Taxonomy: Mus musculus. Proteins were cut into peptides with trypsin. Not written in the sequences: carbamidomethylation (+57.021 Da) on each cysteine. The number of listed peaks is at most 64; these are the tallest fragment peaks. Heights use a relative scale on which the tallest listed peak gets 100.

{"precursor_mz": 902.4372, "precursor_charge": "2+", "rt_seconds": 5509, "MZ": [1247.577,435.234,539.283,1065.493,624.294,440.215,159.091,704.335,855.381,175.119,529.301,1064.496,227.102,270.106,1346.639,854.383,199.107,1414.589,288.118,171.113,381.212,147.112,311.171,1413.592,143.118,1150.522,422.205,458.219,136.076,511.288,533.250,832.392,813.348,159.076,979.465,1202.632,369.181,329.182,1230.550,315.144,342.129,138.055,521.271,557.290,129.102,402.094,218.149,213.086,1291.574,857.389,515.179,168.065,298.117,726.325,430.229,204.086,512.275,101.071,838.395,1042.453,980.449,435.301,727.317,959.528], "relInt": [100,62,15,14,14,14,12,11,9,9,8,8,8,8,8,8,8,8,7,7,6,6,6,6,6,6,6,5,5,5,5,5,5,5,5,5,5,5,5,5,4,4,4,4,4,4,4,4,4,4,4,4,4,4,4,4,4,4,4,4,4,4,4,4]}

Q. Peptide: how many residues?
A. 17 amino acid residues.

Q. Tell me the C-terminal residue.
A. R (arginine).

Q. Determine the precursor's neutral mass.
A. Applying (m/z − 1.00728) × 2 yields 1802.860 Da.

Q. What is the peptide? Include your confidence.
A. GLGTEVPGNFQGPDPYR [0.99]

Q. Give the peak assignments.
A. 175.12 [y1] | 435.23 [y3] | 704.34 [y6] | 832.39 [y7] | 979.47 [y8] | 1150.52 [y10] | 1247.58 [y11] | 624.29 [y11++] | 1346.64 [y12] | 171.11 [b2] | 329.18 [b4] | 458.22 [b5] | 557.29 [b6] | 1230.55 [y11-NH3] | 311.17 [b4-H2O] | 440.22 [b5-H2O] | 539.28 [b6-H2O] | 143.12 [a2] | 430.23 [a5] | 529.30 [a6] | 159.08 [internal GT] | 213.09 [internal PD] | 270.11 [internal GPD] | 288.12 [internal GTE] | 101.07 [immonium Q] | 136.08 [immonium Y]

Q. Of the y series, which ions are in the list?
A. y1, y3, y6, y7, y8, y10, y11 and y12.